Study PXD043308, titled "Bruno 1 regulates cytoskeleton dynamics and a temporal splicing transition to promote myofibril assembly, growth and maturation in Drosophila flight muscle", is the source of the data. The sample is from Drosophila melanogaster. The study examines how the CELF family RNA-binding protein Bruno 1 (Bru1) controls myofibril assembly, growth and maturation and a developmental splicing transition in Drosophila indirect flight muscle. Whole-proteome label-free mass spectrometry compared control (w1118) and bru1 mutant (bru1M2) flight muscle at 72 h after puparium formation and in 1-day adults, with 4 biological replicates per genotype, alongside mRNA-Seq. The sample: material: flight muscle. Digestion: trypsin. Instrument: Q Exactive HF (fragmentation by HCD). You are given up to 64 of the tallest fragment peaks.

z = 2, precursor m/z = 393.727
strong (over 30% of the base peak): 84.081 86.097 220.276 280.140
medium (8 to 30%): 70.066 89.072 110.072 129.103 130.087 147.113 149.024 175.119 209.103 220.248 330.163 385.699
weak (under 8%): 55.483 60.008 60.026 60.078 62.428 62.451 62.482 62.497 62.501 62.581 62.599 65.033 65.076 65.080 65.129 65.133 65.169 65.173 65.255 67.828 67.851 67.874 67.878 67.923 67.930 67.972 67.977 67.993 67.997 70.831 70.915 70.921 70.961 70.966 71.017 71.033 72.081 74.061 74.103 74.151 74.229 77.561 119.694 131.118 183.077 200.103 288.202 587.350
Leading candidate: AQEAVLR, probability 35% / AQLDAIR, probability 35%
Different peptides fit this precursor.
Precursor neutral mass: 785.439 Da
Fragment assignments (top candidate):
86.097 → immonium L/I
175.119 → y1
587.350 → y5
200.103 → b2
72.081 → immonium V
183.077 → b2-NH3
288.202 → y2